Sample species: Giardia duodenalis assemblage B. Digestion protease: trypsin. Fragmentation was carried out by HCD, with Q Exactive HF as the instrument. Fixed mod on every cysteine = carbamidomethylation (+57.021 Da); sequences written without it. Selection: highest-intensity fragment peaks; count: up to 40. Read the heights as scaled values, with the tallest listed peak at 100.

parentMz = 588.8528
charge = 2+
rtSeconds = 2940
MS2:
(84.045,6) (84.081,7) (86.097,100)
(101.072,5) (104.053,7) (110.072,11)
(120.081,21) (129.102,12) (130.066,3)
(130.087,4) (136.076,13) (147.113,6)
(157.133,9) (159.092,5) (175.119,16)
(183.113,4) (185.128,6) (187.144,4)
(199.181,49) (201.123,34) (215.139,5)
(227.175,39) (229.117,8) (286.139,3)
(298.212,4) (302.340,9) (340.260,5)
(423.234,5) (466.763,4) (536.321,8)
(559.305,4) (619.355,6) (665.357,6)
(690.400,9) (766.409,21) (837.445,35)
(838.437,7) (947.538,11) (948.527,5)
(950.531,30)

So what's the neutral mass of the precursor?
Taking the proton mass 1.00728 off the m/z and then multiplying by 2 gives 1175.691 Da.

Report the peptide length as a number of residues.
Its length is 10 residues.

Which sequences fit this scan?
LLIATELFTR [99%]

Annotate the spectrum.
84.05: immonium E-H2O
86.10: immonium L/I
120.08: immonium F
157.13: int. IA-CO
175.12: y1
185.13: int. IA
199.18: a2
227.18: b2
298.21: int. LIA
340.26: b3
423.23: y3
466.76: y8-H2O^2
536.32: y4
665.36: y5
766.41: y6
837.45: y7
950.53: y8

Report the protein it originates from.
Superfamily II DNA and RNA helicase/ p54/ ATP-dependent (QR46_4008, A0A132NPM7), residues 318 to 327.

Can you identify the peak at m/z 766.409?
The ion at m/z 766.409 is y6, corresponding to the last 6 residues (TELFTR), charge 1+.

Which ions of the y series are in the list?
y1, y3, y4, y5, y6, y7 and y8.

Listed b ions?
b2 and b3.